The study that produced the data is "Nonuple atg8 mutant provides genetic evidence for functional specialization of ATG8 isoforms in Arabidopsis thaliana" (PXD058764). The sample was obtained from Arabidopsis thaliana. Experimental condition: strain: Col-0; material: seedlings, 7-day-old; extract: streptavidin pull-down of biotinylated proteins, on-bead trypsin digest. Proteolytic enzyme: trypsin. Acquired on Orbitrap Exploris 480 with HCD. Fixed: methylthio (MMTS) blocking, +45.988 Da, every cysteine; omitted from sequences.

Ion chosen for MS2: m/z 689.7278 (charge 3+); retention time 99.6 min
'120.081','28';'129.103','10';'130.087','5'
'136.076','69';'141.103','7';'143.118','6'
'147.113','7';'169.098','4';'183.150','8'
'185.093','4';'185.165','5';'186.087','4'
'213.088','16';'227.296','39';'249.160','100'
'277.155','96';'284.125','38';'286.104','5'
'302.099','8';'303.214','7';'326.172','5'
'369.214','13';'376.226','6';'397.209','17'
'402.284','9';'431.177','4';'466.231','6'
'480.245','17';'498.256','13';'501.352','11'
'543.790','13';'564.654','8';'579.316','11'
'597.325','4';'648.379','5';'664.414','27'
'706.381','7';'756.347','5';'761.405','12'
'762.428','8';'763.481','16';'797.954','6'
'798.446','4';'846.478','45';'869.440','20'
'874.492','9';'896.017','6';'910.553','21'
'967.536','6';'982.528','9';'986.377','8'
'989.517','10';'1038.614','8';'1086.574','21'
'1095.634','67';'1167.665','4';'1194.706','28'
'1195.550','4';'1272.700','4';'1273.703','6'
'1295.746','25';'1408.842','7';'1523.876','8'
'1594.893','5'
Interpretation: YLVPADLTVGQFVYVVRK - near certain, 99%
Modifications: none; Error: +2.5 ppm; Matched intensity: 72%; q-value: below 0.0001; Neutral mass: 2066.162 Da; Order not shown by the fragments: Y1-L2
Fragment matches: a2 249.160, b2 277.155, Imm-Y 136.076, y9 1095.634, y15^2 846.478, internal PAD 284.125, Imm-F 120.081, y10 1194.706, y5 664.414, y11 1295.746, y7 910.553, internal PADL 397.209, y6 763.481, internal PADLT 498.256, y4 501.352, y1-H2O 129.103, y3 402.284, y13^2 762.428, y15^3 564.654, y13 1523.876, y8 1038.614, internal PA-CO 141.103, y2 303.214, y1 147.113, y12 1408.842, y14^2 797.954, b3 376.226, y16^2 896.017, y11^2 648.379, y1-NH3 130.087, y14 1594.893, internal PADLTV 597.325, internal PA 169.098, internal GQ 186.087